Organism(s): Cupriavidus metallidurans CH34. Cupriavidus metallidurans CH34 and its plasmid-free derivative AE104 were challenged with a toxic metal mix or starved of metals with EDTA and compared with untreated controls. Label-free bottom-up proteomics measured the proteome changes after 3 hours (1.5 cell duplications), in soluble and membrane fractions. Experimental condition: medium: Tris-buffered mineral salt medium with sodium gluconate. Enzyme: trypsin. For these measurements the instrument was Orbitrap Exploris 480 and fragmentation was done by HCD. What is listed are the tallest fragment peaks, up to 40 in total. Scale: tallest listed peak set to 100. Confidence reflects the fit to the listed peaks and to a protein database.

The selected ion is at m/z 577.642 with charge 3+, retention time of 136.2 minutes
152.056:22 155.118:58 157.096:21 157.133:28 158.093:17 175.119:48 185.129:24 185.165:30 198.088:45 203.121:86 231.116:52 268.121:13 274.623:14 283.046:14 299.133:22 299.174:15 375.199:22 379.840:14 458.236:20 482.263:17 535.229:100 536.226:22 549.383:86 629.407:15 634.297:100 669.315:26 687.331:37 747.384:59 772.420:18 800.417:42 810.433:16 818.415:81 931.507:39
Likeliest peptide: TTGEIGAGLLALVC[Carbamidomethyl]AER
P(correct): 0.99
Competing matches: none found
PTMs: carbamidomethylation on C14
Formula: C73H127N21O25S
Theoretical neutral mass: 1729.9033 Da
Matched intensity: 55%
Bonds covered: 8 of 16
Protein match: D-aminoacyl-tRNA deacylase (dtd, Q1LRC2)
Residues: 19-35
Organism: Cupriavidus metallidurans
Neutral mass: 1729.904 Da
Residues the ladder does not order: T1-G8, A15-E16
Peak annotations:
157.133,int. LA-CO
158.093,y1-NH3
175.119,y1
185.129,int. LA
268.121,y4++
299.174,int. IGAG
375.199,y3
535.229,y4
634.297,y5
669.315,b8-H2O
687.331,b8
747.384,y6
772.420,a9
800.417,b9
818.415,y7
931.507,y8